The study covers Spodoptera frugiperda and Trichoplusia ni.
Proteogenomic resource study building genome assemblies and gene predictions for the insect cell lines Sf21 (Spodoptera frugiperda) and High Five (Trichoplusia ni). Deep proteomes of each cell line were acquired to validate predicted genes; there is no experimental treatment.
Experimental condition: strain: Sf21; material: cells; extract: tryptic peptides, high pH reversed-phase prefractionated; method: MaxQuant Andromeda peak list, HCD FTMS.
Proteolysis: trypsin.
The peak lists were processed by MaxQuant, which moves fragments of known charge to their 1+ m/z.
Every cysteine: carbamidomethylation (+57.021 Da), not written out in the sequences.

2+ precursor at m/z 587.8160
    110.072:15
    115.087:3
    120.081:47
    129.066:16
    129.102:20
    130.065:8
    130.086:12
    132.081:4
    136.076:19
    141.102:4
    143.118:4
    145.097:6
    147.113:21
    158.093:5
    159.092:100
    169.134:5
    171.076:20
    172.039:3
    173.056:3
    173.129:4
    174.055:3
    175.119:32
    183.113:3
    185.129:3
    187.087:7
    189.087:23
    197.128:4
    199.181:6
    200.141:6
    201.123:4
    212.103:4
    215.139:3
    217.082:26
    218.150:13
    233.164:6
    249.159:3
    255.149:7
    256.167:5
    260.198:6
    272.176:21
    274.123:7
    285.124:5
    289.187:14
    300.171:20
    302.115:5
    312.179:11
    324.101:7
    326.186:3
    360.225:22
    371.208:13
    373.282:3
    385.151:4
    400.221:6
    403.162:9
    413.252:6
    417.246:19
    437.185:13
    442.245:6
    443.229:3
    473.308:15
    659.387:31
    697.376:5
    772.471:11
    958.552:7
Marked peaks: 129.102 (y1-H2O), 130.086 (y1-NH3), 147.113 (y1), 159.092 (imm. W), 185.129 (internal-LA), 189.087 (a2), 200.141 (y2-H2O), 201.123 (y2-NH3), 217.082 (b2), 218.150 (y2), 256.167 (internal-LAA), 272.176 (internal-WL-CO), 289.187 (y3), 300.171 (internal-WL), 302.115 (internal-DW), 360.225 (y4), 371.208 (internal-WLA), 385.151 (b3-H2O), 403.162 (b3), 413.252 (internal-LWL), 442.245 (internal-WLAA), 473.308 (y5), 659.387 (y6), 772.471 (y7), 958.552 (y8)
Best hit: TDWLWLAAAK, secure
Modifications: none
Molecular formula: C57H83N13O14
Calculated mass: 1173.6182 Da
Precursor error: -0.7 ppm
Matched intensity: 56%